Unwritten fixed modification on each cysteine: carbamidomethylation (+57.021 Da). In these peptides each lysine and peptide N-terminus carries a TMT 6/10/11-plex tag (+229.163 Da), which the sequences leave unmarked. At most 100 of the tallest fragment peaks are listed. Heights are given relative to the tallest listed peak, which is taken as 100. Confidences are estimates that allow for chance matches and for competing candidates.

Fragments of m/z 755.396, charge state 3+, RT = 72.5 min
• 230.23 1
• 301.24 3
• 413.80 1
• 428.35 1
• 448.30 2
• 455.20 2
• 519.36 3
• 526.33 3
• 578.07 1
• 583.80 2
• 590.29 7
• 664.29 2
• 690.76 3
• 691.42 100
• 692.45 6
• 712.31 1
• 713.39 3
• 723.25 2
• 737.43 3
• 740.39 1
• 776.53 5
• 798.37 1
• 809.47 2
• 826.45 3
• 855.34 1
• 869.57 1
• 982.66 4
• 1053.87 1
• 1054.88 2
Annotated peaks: b1 301.24; y4-NH3 526.33; y11^2 583.80; b5 713.39; y16^2 776.53; y7 826.45; y20^2 982.66
Possible peptides:
1. APEADAAGGEGALVPEGDRPR, very likely, 90%
Modifications: only the fixed ones | Explained intensity: 14% | Bond coverage: 4 of 20 | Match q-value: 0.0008 | Protein: Anaphase-promoting complex subunit 1 (PAPYR_3127, A0ABQ8UMV7) | Location: 1384-1404 | Protein's organism: Paratrimastix pyriformis | Measured neutral mass: 2263.166 Da

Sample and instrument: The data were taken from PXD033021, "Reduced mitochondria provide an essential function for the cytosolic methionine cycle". The sample was taken from Paratrimastix pyriformis. Experimental condition: material: cells; tmt channels: differential centrifugation subcellular fractions (LOPIT). Enzymatic digestion was performed using trypsin. Spectra from Orbitrap Fusion, fragmentation method CID. Expect fragment mass errors of up to 0.5 m/z.